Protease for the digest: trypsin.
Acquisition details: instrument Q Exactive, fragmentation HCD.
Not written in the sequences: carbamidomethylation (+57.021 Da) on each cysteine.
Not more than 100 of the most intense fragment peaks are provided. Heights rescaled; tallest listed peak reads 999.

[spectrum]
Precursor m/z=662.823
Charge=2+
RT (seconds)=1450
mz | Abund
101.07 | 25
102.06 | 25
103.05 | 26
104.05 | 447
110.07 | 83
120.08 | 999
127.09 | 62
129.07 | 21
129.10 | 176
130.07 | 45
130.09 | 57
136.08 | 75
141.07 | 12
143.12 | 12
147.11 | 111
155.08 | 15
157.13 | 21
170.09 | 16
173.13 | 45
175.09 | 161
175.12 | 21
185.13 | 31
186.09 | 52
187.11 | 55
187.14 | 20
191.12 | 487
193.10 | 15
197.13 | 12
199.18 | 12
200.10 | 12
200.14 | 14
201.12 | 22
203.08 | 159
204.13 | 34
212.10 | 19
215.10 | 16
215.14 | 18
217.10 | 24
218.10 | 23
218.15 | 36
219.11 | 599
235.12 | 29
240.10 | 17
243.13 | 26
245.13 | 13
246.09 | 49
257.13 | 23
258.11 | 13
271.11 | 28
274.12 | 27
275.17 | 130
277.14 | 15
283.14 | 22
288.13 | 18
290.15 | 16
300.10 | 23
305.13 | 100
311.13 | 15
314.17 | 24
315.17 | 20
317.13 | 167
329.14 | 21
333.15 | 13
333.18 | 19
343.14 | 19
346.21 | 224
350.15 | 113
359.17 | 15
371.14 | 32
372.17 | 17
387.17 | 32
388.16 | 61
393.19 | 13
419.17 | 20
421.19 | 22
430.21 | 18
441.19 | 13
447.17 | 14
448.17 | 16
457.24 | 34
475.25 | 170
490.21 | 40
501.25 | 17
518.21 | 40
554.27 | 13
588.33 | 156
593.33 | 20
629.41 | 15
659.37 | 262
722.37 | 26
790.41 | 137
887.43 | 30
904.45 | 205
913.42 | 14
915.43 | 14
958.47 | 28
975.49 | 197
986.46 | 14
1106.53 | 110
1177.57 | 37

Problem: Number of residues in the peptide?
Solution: It has 13 residues.

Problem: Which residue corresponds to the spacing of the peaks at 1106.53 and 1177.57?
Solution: Measured gap 71.04 versus residue mass 71.04: a match to alanine (A).

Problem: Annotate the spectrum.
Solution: 101.07 int. AG-CO | 102.06 immonium E | 104.05 immonium M | 120.08 immonium F | 129.07 int. AG | 129.10 y1-H2O | 130.09 y1-NH3 | 147.11 y1 | 157.13 int. AI-CO | 175.09 int. AM-CO | 185.13 int. AI | 186.09 int. AN | 191.12 a2 | 200.10 int. AGA | 200.14 y2-H2O | 201.12 y2-NH3 | 203.08 int. AM | 215.14 int. IE-CO | 218.10 int. NM-CO | 218.15 y2 | 219.11 b2 | 240.10 int. EAG-H2O | 243.13 int. IE | 246.09 int. NM | 258.11 int. EAG | 274.12 int. AMA | 275.17 y3 | 314.17 int. AIE | 317.13 int. MAN | 329.14 int. EAGA | 346.21 y4 | 350.15 b3 | 388.16 int. AMAN | 393.19 a4 | 421.19 b4 | 430.21 int. NMAI | 448.17 int. MANM | 457.24 y5-H2O | 475.25 y5 | 518.21 b5-NH3 | 588.33 y6 | 659.37 y7 | 790.41 y8 | 887.43 y9-NH3 | 904.45 y9 | 958.47 y10-NH3 | 975.49 y10 | 1106.53 y11 | 1177.57 y12

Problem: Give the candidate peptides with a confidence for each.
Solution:
#1 FAMANMAIEAGAK	0.99